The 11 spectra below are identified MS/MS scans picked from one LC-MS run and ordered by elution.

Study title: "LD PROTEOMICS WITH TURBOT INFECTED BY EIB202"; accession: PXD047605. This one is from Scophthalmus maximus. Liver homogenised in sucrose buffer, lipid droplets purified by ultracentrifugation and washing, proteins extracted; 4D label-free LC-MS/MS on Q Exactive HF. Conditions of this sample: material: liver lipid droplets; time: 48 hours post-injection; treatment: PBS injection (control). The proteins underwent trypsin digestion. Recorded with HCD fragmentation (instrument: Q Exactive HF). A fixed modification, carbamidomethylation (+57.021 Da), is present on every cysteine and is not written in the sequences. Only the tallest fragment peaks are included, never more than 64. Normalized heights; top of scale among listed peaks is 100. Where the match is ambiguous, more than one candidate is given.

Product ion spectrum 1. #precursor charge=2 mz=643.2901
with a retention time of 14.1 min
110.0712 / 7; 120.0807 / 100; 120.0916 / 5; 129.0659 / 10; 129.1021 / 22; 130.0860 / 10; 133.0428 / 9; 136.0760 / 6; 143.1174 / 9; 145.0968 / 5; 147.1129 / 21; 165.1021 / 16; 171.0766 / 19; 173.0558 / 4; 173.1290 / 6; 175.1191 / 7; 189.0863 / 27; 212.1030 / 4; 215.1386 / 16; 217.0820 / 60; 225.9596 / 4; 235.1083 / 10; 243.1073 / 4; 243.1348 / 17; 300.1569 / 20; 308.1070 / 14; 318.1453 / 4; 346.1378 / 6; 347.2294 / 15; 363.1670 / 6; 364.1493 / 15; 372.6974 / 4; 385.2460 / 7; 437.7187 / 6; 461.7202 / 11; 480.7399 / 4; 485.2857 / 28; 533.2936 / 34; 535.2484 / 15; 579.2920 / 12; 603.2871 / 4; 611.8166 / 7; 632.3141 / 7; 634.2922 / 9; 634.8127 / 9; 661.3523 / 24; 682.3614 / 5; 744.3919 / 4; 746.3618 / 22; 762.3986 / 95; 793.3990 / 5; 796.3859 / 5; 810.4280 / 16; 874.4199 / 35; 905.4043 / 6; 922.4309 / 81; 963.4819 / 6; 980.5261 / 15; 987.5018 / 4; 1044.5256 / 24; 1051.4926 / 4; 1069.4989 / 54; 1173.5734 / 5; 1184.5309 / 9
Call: TDFCTQGESIK (high)
Matched intensity: 60%
Assignments: {"y1": 147.1129, "y3": 347.2294, "y5": 533.2936, "y6": 661.3523, "y7": 762.3986, "y8": 922.4309, "y8^2+": 461.7202, "y9": 1069.4989, "y9^2+": 535.2484, "y10": 1184.5309, "b2": 217.0820, "b3": 364.1493, "y1-18": 129.1021, "y1-17": 130.0860, "y7-18": 744.3919, "y7-18^2+": 372.6974, "y8-17": 905.4043, "y9-18": 1051.4926, "b3-18": 346.1378, "a2": 189.0863, "int. FC": 308.1070, "imm. F": 120.0807, "imm. C(cam)": 133.0428}
Probable second peptide in the scan: IEGIQNM[+15.9949]PNVR [z=2] - y1 175.1191, b2 243.1348, b3 300.1569, y4 485.2857, y6 746.3618, y7 874.4199, y8 987.5018, y9 1044.5256, y10 1173.5734

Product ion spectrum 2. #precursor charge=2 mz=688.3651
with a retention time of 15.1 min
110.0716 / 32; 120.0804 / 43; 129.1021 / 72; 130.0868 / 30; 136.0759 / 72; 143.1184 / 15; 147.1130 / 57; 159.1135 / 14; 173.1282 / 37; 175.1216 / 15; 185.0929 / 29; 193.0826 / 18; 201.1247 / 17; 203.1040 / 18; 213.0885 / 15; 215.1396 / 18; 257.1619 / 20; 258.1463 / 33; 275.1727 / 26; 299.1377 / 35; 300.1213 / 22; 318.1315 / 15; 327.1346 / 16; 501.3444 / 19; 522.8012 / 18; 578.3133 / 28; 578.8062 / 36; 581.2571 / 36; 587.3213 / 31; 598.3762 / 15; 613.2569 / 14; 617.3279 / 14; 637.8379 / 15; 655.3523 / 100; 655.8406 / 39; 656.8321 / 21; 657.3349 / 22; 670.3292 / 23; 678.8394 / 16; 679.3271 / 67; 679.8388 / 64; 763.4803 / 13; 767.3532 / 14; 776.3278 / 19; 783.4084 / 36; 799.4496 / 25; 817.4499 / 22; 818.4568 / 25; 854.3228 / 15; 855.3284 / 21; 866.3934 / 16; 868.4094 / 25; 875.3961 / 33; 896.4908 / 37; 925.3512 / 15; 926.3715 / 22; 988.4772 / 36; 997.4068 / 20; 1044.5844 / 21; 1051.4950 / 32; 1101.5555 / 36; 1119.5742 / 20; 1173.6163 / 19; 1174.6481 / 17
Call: TTEGSHYVLLQK (high)
Matched intensity: 44%
Assignments: {"y1": 147.1130, "y2": 275.1727, "y4": 501.3444, "y6": 763.4803, "y9": 1044.5844, "y9^2+": 522.8012, "y10": 1173.6163, "y10^2+": 587.3213, "y11^2+": 637.8379, "b2": 203.1040, "b6": 613.2569, "b7": 776.3278, "b8": 875.3961, "b9": 988.4772, "b10": 1101.5555, "y1-18": 129.1021, "y1-17": 130.0868, "y2-18": 257.1619, "y2-17": 258.1463, "y10-18^2+": 578.3133, "y10-17^2+": 578.8062, "b2-18": 185.0929, "precursor-17^2+": 679.8388, "imm. H": 110.0716, "imm. Y": 136.0759}

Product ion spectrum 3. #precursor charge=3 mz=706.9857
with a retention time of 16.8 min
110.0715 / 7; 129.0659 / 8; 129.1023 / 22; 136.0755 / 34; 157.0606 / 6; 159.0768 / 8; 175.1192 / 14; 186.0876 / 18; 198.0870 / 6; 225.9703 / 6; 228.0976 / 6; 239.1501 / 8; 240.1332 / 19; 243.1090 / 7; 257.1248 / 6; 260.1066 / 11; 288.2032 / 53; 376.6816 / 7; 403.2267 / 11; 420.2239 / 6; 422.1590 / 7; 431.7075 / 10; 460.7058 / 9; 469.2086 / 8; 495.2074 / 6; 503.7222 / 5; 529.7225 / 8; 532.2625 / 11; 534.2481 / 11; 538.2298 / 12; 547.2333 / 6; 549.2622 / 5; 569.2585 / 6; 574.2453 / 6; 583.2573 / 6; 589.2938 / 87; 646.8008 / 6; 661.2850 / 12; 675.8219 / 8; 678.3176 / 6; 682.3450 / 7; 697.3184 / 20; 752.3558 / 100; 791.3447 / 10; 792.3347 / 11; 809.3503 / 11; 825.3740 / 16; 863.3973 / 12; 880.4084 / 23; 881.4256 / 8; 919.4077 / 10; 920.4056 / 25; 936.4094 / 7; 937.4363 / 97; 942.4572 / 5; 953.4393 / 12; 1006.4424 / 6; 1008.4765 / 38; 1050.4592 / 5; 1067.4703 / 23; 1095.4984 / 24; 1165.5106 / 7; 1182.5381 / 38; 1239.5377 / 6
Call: QKYEEMQSSAGQYGEDLR (high)
Matched intensity: 76%
Assignments: {"y1": 175.1192, "y2": 288.2032, "y3": 403.2267, "y5": 589.2938, "y6": 752.3558, "y6^2+": 376.6816, "y7": 880.4084, "y8": 937.4363, "y9": 1008.4765, "y10": 1095.4984, "y11": 1182.5381, "b3": 420.2239, "b4": 549.2622, "b5": 678.3176, "b6": 809.3503, "b7^2+": 469.2086, "b11": 1239.5377, "y7-17": 863.3973, "y7-18^2+": 431.7075, "y8-17": 920.4056, "y8-17^2+": 460.7058, "y11-17": 1165.5106, "y11-17^2+": 583.2573, "y12-18^2+": 646.8008, "b2-18": 239.1501, "b2-17": 240.1332, "b5-17": 661.2850, "b6-18": 791.3447, "b7-18": 919.4077, "b8-18": 1006.4424, "b8-18^2+": 503.7222, "b9-18^2+": 547.2333, "int. AG": 129.0659, "int. SA": 159.0768, "int. GQ": 186.0876, "int. AGQ": 257.1248, "int. MQ": 260.1066, "int. YEE": 422.1590, "imm. Y": 136.0755}

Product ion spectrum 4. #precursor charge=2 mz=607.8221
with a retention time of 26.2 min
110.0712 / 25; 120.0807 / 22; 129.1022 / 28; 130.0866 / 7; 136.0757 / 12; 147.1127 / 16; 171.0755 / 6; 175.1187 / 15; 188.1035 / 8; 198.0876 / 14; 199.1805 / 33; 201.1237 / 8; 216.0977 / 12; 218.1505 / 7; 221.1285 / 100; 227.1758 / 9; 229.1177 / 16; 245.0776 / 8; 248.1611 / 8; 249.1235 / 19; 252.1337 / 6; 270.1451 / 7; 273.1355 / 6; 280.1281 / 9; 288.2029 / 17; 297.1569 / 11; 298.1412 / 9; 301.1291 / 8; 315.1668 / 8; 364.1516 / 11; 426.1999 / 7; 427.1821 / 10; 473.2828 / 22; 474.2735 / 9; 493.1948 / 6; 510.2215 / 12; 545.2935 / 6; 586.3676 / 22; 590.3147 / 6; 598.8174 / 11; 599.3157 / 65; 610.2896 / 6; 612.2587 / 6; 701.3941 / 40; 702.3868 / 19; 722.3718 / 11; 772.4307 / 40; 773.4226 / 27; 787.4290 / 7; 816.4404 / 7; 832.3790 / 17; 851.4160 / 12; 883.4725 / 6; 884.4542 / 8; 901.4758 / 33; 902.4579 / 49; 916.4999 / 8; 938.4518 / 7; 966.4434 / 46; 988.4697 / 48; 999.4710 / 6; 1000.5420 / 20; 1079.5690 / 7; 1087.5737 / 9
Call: LIGVDDVQEAR (fairly high)
Matched intensity: 18%
Assignments: {"y1": 175.1187, "y7": 832.3790, "y9": 988.4697, "b2": 227.1758, "a2": 199.1805, "precursor-18^2+": 598.8174, "precursor-17^2+": 599.3157}
Probable second peptide in the scan: TFDEIVM[+15.9949]DTK [z=2] - y1 147.1127, y2 248.1611, b2 249.1235, b3 364.1516, b4 493.1948, y4 510.2215, y6 722.3718, y7 851.4160, y8 966.4434

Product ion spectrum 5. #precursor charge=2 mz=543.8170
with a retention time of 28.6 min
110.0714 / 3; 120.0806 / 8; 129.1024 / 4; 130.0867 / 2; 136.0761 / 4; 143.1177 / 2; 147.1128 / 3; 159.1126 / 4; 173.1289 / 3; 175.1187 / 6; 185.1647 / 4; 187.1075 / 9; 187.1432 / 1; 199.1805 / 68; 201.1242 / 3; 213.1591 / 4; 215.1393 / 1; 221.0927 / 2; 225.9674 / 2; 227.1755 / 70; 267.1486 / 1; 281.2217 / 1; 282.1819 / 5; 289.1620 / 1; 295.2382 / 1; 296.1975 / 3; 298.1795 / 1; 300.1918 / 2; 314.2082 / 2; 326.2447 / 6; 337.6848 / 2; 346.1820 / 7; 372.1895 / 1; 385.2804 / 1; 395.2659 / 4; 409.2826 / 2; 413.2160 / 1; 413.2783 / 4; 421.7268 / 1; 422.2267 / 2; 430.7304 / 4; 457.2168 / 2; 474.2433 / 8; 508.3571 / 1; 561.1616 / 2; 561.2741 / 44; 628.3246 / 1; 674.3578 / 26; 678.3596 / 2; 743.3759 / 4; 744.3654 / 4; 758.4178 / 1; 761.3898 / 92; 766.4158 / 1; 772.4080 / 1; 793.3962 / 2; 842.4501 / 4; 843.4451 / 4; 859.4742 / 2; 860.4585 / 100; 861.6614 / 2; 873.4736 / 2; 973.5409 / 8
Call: LLVSLSQGNR (high)
Matched intensity: 88%
Assignments: {"y1": 175.1187, "y2": 289.1620, "y3": 346.1820, "y4": 474.2433, "y5": 561.2741, "y6": 674.3578, "y6^2+": 337.6848, "y7": 761.3898, "y8": 860.4585, "y8^2+": 430.7304, "y9": 973.5409, "b2": 227.1755, "b3": 326.2447, "b4": 413.2783, "y4-17": 457.2168, "y7-18": 743.3759, "y7-17": 744.3654, "y7-18^2+": 372.1895, "y8-18": 842.4501, "y8-18^2+": 421.7268, "b4-18": 395.2659, "a2": 199.1805, "a4": 385.2804, "int. VS-28": 159.1126, "int. SL-28": 173.1289, "int. LV-28": 185.1647, "int. VS": 187.1075, "int. SL": 201.1242, "int. LV": 213.1591, "int. LVS-18": 282.1819, "int. LVS": 300.1918}

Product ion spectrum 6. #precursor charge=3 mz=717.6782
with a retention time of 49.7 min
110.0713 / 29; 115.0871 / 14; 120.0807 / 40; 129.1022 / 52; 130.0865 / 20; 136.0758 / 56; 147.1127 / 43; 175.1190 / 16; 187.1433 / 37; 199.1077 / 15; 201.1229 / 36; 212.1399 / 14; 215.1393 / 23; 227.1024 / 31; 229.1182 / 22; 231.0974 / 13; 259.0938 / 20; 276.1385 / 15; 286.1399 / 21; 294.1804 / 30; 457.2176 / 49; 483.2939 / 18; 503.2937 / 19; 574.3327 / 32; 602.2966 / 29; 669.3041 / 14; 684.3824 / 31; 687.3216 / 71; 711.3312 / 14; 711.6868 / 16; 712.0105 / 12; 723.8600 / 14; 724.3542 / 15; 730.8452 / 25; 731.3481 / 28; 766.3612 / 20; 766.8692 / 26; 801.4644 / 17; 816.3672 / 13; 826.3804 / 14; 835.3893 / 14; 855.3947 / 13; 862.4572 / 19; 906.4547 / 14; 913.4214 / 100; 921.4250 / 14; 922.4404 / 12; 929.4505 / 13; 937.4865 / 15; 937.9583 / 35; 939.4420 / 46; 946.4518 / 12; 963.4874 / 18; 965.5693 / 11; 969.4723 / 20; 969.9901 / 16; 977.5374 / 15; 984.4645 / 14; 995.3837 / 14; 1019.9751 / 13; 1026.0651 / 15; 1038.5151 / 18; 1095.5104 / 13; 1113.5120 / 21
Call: DLGVNPDDLVEAPEPEQEGK (high)
Matched intensity: 32%
Assignments: {"y1": 147.1127, "y7": 816.3672, "y8": 913.4214, "y8^2+": 457.2176, "y9": 984.4645, "y10": 1113.5120, "b2": 229.1182, "b3": 286.1399, "b7": 711.3312, "b9": 939.4420, "b10": 1038.5151, "y1-18": 129.1022, "y1-17": 130.0865, "b9-18": 921.4250, "a2": 201.1229}

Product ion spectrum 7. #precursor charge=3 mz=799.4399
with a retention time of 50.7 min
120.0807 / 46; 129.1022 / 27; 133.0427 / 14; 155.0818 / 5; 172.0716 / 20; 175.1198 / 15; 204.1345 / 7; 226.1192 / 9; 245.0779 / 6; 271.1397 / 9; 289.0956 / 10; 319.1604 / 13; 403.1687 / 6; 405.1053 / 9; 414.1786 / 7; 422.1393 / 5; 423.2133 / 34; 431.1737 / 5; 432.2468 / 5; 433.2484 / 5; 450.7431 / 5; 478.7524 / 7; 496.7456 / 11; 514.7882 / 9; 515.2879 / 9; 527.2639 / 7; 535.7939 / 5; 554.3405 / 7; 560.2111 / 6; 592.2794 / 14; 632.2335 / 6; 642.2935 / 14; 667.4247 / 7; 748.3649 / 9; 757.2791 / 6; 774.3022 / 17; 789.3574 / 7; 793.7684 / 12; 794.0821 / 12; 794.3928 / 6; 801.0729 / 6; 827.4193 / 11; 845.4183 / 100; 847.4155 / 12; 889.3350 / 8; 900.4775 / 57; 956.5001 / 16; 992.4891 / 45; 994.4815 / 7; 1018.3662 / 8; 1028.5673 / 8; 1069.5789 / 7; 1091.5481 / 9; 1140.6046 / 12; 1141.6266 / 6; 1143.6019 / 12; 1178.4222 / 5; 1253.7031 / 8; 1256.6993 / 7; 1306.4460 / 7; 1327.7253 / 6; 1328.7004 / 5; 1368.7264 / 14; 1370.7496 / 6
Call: RVAAGVLCELALDKPSAEIIDR (fairly high)
Matched intensity: 34%
Assignments: {"y1": 175.1198, "y8": 900.4775, "y8^2+": 450.7431, "y9": 1028.5673, "y9^2+": 514.7882, "y10": 1143.6019, "y11": 1256.6993, "y12": 1327.7253, "b6": 554.3405, "b7": 667.4247, "b9": 956.5001, "b9^2+": 478.7524, "b10": 1069.5789, "b11": 1140.6046, "b12": 1253.7031, "b13": 1368.7264, "b2-17^2+": 120.0807, "precursor-17^3+": 793.7684, "imm. C(cam)": 133.0427, "y9^2+ 13C": 515.2879}

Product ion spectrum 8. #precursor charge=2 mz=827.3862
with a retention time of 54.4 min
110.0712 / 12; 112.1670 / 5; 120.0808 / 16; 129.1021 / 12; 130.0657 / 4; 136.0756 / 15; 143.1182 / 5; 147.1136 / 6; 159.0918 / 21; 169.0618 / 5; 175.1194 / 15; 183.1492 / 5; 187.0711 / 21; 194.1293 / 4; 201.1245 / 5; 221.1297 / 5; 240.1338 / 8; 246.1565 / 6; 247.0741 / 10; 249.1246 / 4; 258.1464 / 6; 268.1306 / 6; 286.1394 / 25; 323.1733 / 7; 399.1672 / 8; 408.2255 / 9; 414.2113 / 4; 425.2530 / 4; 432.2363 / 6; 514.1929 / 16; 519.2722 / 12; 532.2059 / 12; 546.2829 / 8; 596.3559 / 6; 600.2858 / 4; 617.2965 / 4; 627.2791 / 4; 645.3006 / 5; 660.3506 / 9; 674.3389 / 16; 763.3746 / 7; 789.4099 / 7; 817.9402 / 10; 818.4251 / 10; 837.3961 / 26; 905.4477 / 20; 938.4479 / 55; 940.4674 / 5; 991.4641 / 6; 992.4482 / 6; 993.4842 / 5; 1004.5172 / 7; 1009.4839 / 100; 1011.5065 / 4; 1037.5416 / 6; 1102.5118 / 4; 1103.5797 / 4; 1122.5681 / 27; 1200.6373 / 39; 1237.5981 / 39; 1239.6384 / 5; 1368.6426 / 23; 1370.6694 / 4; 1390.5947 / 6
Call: EGVMDIATYQNWAR (high)
Matched intensity: 64%
Assignments: {"y1": 175.1194, "y2": 246.1565, "y3": 432.2363, "y4": 546.2829, "y5": 674.3389, "y6": 837.3961, "y7": 938.4479, "y8": 1009.4839, "y9": 1122.5681, "y10": 1237.5981, "y11": 1368.6426, "b2": 187.0711, "b3": 286.1394, "b5": 532.2059, "b6": 645.3006, "y8-18": 991.4641, "y8-17": 992.4482, "b2-18": 169.0618, "b3-18": 268.1306, "b4-18": 399.1672, "b5-18": 514.1929, "b6-18": 627.2791, "b12-18": 1390.5947, "a3": 258.1464, "a6": 617.2965, "int. MD": 247.0741, "imm. Y": 136.0756, "imm. W": 159.0918}

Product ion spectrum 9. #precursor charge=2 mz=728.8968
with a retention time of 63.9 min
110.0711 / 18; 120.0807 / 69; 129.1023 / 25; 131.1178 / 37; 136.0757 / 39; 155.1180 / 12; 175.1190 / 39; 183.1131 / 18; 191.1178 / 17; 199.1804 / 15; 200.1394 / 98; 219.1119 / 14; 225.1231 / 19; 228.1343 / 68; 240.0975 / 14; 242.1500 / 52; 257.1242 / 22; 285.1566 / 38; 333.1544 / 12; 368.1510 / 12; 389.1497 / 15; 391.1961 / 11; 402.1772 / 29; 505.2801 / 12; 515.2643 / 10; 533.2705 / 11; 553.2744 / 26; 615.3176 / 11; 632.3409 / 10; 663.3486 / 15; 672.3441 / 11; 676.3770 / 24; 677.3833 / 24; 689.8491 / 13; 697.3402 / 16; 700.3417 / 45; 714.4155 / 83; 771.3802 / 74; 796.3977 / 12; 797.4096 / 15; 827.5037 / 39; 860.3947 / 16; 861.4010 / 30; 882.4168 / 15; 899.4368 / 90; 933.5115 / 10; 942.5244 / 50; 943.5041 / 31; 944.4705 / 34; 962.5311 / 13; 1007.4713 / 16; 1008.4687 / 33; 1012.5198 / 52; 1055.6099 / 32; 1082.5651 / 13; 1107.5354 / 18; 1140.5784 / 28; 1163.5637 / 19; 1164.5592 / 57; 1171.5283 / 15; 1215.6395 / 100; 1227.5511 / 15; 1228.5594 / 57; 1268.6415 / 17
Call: LQCLDLPILSER (high)
Matched intensity: 26%
Assignments: {"y1": 175.1190, "y3": 391.1961, "y6": 714.4155, "y7": 827.5037, "y8": 942.5244, "y9": 1055.6099, "y10": 1215.6395, "b2": 242.1500, "b3": 402.1772, "b4": 515.2643, "y11-18^2+": 663.3486, "b2-17": 225.1231, "int. CLD": 389.1497}
Probable second peptide in the scan: FANSLVGVQQQLQAFNTYR [z=3] - b2 219.1119, b3 333.1544, b5 533.2705, y4 553.2744, b6 632.3409, y5 700.3417, y6 771.3802, y7 899.4368, y8 1012.5198, y9 1140.5784, y10 1268.6415

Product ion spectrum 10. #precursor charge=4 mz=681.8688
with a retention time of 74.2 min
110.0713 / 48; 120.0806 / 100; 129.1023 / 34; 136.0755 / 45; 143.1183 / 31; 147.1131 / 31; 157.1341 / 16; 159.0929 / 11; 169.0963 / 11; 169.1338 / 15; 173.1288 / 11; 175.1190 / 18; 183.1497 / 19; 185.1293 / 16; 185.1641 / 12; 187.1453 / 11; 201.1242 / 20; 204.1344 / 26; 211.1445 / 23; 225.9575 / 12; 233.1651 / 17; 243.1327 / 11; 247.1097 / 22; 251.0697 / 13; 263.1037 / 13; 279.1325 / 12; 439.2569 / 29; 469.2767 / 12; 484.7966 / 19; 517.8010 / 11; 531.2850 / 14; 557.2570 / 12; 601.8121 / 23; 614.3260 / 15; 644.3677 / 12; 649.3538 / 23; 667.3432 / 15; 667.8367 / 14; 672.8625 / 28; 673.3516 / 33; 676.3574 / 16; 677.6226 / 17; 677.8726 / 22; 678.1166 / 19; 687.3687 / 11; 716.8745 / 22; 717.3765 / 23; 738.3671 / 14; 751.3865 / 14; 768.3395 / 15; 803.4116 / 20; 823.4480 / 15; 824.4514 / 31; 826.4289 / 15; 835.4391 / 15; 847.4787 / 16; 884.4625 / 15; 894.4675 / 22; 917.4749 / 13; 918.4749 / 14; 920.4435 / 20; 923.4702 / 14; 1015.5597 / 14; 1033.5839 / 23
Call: GLTHLDIVSHEMVLNQIQHILEGK (fairly high)
Matched intensity: 28%
Assignments: {"y1": 147.1131, "y2": 204.1344, "y7": 824.4514, "y8^2+": 469.2767, "b11^2+": 601.8121, "b12^2+": 667.3432, "b13^2+": 716.8745, "b16^2+": 894.4675, "y1-18": 129.1023, "a2": 143.1183, "precursor-17^4+": 677.6226, "imm. H": 110.0713, "precursor-17^4+ 13C": 677.8726, "b13^2+ 13C": 717.3765}

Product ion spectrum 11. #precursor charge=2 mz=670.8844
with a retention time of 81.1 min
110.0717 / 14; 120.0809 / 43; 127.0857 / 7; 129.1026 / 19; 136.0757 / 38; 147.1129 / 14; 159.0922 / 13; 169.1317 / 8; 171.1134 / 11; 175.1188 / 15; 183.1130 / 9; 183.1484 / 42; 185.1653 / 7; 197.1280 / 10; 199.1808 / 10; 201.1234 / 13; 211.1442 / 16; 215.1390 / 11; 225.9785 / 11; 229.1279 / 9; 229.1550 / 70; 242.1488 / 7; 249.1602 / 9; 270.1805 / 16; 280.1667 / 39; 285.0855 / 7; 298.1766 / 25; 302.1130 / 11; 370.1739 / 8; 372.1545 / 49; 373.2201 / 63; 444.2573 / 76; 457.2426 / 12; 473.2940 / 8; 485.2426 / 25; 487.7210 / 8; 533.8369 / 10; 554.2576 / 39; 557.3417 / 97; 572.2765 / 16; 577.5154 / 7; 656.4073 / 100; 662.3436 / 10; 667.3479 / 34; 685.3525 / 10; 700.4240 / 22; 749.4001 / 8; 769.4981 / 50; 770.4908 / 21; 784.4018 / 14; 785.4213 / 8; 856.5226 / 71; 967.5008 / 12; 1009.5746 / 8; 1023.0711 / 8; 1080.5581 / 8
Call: [-17.0265]-QYPLSLVLAPTR (high)
Matched intensity: 65%
Assignments: {"y1": 175.1188, "y3": 373.2201, "y4": 444.2573, "y5": 557.3417, "y6": 656.4073, "y7": 769.4981, "y8": 856.5226, "y10^2+": 533.8369, "b3": 372.1545, "b4": 485.2426, "b5": 572.2765, "b6": 685.3525, "b5-18": 554.2576, "b6-18": 667.3479, "a4": 457.2426, "int. LS-18": 183.1130, "int. PL-28": 183.1484, "int. LS": 201.1234, "int. PL": 211.1442, "int. PLS-18": 280.1667, "int. PLS": 298.1766, "imm. Y": 136.0757}